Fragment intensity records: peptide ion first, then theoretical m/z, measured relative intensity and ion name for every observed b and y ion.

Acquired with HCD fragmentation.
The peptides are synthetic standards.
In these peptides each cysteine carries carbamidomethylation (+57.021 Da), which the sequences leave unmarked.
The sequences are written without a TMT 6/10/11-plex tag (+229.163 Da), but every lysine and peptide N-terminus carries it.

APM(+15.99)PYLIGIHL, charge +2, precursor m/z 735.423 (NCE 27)
269.161=58 y2,301.207=15 b1,382.245=3 y3,439.266=13 y4,545.295=9 b3,552.350=5 y5,585.323=1 y10^2,665.434=1 y6
669.876=100 b10^2,805.412=2 b5,918.496=5 b6,925.551=2 y8,1031.580=6 b7,1088.601=7 b8,1169.639=4 y10,1201.685=16 b9

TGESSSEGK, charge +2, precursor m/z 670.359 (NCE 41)
331.218=40 b1,376.276=32 y1,388.239=22 b2,433.297=100 y2,517.282=62 b3,562.340=12 y3,604.314=29 b4,649.372=13 y4
691.346=25 b5,736.404=27 y5,778.378=12 b6,823.436=63 y6,907.421=46 b7,964.442=10 b8,1009.500=47 y8

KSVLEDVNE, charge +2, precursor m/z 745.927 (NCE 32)
148.060=1 y1,262.103=7 y2,443.810=8 b4^2,508.331=12 b5^2,565.845=100 b6^2,587.428=2 b1,615.379=16 b7^2,672.400=14 b8^2
674.460=1 b2,773.529=2 b3,886.613=2 b4,1015.655=1 b5,1130.682=6 b6,1229.751=1 b7

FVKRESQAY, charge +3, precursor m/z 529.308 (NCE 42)
182.081=100 y1,253.118=22 y2,377.239=63 b1,417.286=70 b3^2,476.307=28 b2,559.858=7 b5^2,603.374=71 b6^2,605.343=13 y8^2
667.403=16 b7^2,753.353=9 y6,1110.610=16 y7

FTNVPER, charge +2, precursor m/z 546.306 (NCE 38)
175.119=100 y1,304.162=2 y2,377.239=20 b1,401.214=20 y3,478.286=11 b2,500.283=6 y4,592.329=68 b3,614.326=7 y5
691.398=49 b4,715.373=16 y6,788.450=1 b5,917.493=15 b6

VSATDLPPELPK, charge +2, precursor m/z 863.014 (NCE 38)
329.239=22 b1,376.276=12 y1,416.271=15 b2,455.284=6 y6^2,473.328=95 y2,487.308=12 b3,586.413=15 y3,588.355=7 b4
703.382=100 b5,715.455=4 y4,812.508=14 y5,816.466=38 b6,909.561=38 y6,913.519=5 b7,1022.645=5 y7,1139.615=5 b9
1252.699=3 b10,1396.788=1 y11

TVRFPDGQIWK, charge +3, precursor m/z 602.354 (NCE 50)
293.697=47 b3^2,331.218=98 b1,367.232=4 b4^2,376.276=100 y1,430.286=60 b2,473.271=33 b6^2,501.782=11 b7^2,562.355=77 y2
565.811=12 b8^2,586.387=14 b3,675.439=16 y3,733.456=4 b4,860.519=7 y5,945.536=37 b6,975.546=7 y6,1002.557=18 b7
1072.599=4 y7,1130.616=9 b8

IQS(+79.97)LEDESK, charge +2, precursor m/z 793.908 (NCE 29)
343.254=100 b1,376.276=93 y1,463.308=55 y2,471.313=74 b2,592.350=99 y3,707.377=42 y4,751.395=8 b4,836.420=41 y5
880.438=16 b5,949.504=44 y6,995.465=35 b6

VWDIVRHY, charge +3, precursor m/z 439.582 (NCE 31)
182.081=20 y1,319.140=9 y2,329.239=27 b1,344.200=18 y5^2,475.241=27 y3,499.803=31 b6^2,515.318=14 b2,568.332=9 b7^2
574.310=61 y4,630.345=100 b3,687.394=23 y5,743.429=13 b4,802.421=15 y6,842.497=5 b5

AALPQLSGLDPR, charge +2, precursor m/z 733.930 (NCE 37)
175.119=11 y1,272.172=100 y2,301.207=5 b1,372.244=18 b2,485.328=19 b3,710.440=3 b5,823.524=2 b6,982.532=1 y9
1195.688=6 b10

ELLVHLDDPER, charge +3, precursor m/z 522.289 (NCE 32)
175.119=18 y1,359.213=5 b1,401.214=100 y3,411.258=54 b5^2,441.209=35 y7^2,467.800=8 b6^2,472.297=17 b2,490.743=3 y8^2
516.241=15 y4,525.313=16 b7^2,582.827=60 b8^2,585.381=57 b3,603.828=1 y10^2,631.268=38 y5,684.449=99 b4,695.874=5 b10^2
744.352=49 y6,821.508=5 b5,881.411=13 y7,980.480=2 y8

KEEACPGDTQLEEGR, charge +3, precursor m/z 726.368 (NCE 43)
175.119=34 y1,232.140=69 y2,294.218=9 b1^2,358.739=34 b2^2,361.183=46 y3,423.260=93 b3^2,458.779=38 b4^2,490.226=17 y4
538.794=59 b5^2,551.262=6 y10^2,587.321=4 b6^2,587.428=13 b1,603.310=23 y5,615.831=14 b7^2,673.345=66 b8^2,716.471=11 b2
723.869=16 b9^2,731.368=13 y6,787.898=11 b10^2,832.416=100 y7,845.513=28 b3,916.550=18 b4,947.443=11 y8,1001.993=6 b14^2
1004.464=29 y9,1076.581=13 b5,1101.517=55 y10,1261.548=9 y11,1332.585=8 y12,1345.682=4 b8,1461.627=6 y13

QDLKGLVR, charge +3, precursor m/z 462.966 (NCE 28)
175.119=64 y1,457.821=100 y6^2,472.302=18 b4^2,473.256=64 b2,500.813=64 b5^2,515.335=18 y7^2,557.355=91 b6^2,606.889=64 b7^2

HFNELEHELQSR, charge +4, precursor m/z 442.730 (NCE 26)
175.119=12 y1,184.118=10 b1^2,252.150=4 y4^2,257.652=9 b2^2,262.151=18 y2,314.674=37 b3^2,367.229=100 b1,379.195=51 b4^2
379.528=40 b7^3,385.201=34 y6^2,390.210=55 y3,422.542=42 b8^3,449.723=13 y7^2,460.237=8 b9^3,467.897=5 y11^3,500.258=39 b6^2
503.294=77 y4,506.265=18 y8^2,514.298=17 b2,568.788=30 b7^2,570.786=30 y9^2,627.807=41 y10^2,632.336=51 y5,633.309=26 b8^2
689.851=5 b9^2,701.341=7 y11^2,757.383=11 b4,769.395=16 y6,870.467=6 b5,898.438=7 y7,999.510=21 b6